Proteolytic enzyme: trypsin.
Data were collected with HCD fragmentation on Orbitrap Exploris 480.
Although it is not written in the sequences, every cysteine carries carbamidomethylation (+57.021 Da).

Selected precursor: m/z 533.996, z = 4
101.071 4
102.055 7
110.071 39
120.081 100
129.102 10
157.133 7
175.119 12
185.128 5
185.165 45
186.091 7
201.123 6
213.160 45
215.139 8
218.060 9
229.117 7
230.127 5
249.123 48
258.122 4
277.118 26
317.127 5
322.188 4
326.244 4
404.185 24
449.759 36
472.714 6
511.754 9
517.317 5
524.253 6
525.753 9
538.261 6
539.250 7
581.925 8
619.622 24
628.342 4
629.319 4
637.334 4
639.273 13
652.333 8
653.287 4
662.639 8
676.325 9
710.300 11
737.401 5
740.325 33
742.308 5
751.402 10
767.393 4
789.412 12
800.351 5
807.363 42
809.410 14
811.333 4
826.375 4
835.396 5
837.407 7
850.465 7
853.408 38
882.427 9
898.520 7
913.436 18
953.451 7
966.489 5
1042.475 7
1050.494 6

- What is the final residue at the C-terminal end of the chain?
  Arginine, symbol R.

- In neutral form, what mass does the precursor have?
  The neutral mass is 2131.955 Da, from (m/z − 1.00728) × 4.

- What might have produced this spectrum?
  {"FELADRSPASDHPGDAYER": "secure, 99%"}

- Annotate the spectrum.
  175.119 y1
538.261 y4
653.287 y5
807.363 y7
404.185 y7++
472.714 y8++
581.925 y16+++
619.622 y17+++
662.639 y18+++
277.118 b2
249.123 a2
157.133 internal-LA-CO
185.128 internal-LA
102.055 imm(E)
110.071 imm(H)
120.081 imm(F)
Further peaks fit a co-eluting peptide: VLLTDTTM[+15.9949]R (2+, m/z 533.29): b2 213.160, b3 326.244, y5 639.273, y6 740.325, y7 853.408, y8 966.489